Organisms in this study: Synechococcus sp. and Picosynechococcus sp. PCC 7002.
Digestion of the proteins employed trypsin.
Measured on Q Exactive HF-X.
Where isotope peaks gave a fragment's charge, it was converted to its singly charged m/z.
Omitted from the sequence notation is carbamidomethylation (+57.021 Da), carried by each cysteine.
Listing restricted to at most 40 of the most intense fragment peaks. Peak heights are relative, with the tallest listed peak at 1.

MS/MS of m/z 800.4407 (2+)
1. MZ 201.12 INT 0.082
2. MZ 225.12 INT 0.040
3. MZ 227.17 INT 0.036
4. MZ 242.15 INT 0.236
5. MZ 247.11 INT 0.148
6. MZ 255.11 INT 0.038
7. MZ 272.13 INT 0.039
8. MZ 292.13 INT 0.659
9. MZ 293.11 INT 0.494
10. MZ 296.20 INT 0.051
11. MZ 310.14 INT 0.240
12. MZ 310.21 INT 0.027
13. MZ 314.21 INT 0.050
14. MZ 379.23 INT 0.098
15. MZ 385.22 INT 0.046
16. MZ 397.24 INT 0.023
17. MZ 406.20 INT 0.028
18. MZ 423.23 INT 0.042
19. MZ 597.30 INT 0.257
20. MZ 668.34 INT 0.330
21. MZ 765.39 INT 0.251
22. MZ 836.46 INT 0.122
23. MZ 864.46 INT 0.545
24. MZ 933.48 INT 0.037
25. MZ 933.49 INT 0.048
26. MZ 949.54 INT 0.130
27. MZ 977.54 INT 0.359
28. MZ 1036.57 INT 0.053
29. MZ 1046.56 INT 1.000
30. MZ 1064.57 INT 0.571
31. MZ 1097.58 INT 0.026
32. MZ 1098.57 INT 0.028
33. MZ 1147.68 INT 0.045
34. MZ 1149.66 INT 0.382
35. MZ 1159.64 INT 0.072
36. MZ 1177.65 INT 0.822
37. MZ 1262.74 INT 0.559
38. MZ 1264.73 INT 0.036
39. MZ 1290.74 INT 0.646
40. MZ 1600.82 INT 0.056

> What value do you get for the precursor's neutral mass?
The m/z less the proton mass (1.00728), all multiplied by 2, is 1598.867 Da.

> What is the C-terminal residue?
Tyrosine, symbol Y.

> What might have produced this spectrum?
  DRLPDAPVLSLIQY, probability 99%

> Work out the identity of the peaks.
int. LS = 201.12 | int. LI = 227.17 | int. IQ = 242.15 | b2-NH3+ = 255.11 | b2+ = 272.13 | y2-H2O+ = 292.13 | y2-NH3+ = 293.11 | int. LSL-H2O = 296.20 | y2+ = 310.14 | int. PVL = 310.21 | int. LSL = 314.21 | b3+ = 385.22 | int. PVLS = 397.24 | y3-NH3+ = 406.20 | y3+ = 423.23 | b5+ = 597.30 | b6+ = 668.34 | b7+ = 765.39 | a8+ = 836.46 | b8+ = 864.46 | a9+ = 949.54 | b9+ = 977.54 | a10+ = 1036.57 | b10-H2O+ = 1046.56 | b10+ = 1064.57 | a11+ = 1149.66 | b11-H2O+ = 1159.64 | b11+ = 1177.65 | a12+ = 1262.74 | b12+ = 1290.74

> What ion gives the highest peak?
The peak at m/z 1046.56 is assigned to b10-H2O+, which represents the first 10 residues (DRLPDAPVLS), charge 1+ after loss of water.

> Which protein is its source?
Adenine phosphoribosyltransferase (apt, B1XL39, Picosynechococcus sp.), residues 159 to 172.

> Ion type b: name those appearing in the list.
b2, b3, b5, b6, b7, b8, b9, b10, b11 and b12.

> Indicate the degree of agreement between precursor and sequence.
The m/z should be 800.4407 in theory, so the error is 0.0 ppm.